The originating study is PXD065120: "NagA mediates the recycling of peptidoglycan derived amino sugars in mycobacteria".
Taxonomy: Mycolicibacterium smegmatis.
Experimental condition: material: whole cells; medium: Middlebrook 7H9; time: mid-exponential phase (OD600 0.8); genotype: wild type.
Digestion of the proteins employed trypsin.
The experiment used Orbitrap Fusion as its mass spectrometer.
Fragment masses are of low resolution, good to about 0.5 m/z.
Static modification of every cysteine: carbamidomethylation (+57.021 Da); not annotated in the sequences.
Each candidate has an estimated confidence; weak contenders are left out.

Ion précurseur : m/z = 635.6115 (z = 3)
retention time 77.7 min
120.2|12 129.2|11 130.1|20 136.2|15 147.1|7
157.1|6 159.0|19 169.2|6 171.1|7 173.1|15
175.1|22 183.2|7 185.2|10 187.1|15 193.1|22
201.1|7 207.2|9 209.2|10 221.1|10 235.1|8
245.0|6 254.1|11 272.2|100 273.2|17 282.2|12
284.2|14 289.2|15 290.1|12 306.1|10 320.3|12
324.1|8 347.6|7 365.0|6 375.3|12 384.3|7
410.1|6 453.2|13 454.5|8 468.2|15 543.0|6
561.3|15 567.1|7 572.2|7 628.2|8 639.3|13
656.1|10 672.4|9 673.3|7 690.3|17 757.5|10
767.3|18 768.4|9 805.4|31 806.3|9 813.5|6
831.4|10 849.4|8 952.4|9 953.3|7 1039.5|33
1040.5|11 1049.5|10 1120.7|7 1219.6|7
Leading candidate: AHDEWQVSFDEWAER (prob. 0.99)
Chemical formula: C85H113N23O28; Cleavages seen: 12 of 14; Source protein: Transketolase (tkt, A0QWY0); Location: 327-341; Species: Mycolicibacterium smegmatis
Peak identities: y1 at 175.1, y3 at 375.3, y4 at 561.3, y5 at 690.3, y6 at 805.4, y7 at 952.4, y8 at 1039.5, b2 at 209.2, b3 at 324.1, b4 at 453.2, b5 at 639.3, b5++ at 320.3, b6 at 767.3, b6++ at 384.3, y1-H2O at 157.1, y5-H2O at 672.4, b3-H2O at 306.1, immonium F at 120.2, immonium W at 159.0, b6 M+1 at 768.4, y6 M+1 at 806.3, y8 M+1 at 1040.5